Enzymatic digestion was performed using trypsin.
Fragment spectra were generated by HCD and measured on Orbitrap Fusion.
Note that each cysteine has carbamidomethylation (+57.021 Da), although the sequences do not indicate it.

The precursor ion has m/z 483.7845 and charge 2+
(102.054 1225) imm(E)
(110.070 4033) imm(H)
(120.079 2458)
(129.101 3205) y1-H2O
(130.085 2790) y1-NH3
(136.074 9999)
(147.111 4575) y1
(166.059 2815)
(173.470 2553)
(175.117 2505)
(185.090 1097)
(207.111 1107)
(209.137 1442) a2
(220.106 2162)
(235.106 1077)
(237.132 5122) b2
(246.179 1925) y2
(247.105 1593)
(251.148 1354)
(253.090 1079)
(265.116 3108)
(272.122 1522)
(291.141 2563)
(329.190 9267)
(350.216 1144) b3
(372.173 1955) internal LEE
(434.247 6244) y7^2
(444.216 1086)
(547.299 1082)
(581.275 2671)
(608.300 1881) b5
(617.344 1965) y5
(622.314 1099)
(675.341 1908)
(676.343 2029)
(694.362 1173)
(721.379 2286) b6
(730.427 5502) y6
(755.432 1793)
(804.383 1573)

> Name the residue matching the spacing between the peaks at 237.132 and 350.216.
Between the peaks lies a gap of 113.084, matching leucine or isoleucine (L/I), for which the residue mass is 113.084.

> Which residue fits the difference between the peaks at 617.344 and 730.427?
The gap amounts to 113.083; the matching residue is leucine or isoleucine (L/I) at residue mass 113.084.

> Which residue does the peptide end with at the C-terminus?
K (lysine).

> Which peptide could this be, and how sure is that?
  VHLEELVK: 0.99

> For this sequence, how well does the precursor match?
Expected m/z 483.7846; deviation -0.1 ppm.

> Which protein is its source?
Xaa-Pro dipeptidase (ROHU_012542, A0A498LC44), residues 483 to 490 (other genes whose proteins hold it: 1).

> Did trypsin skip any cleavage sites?
No.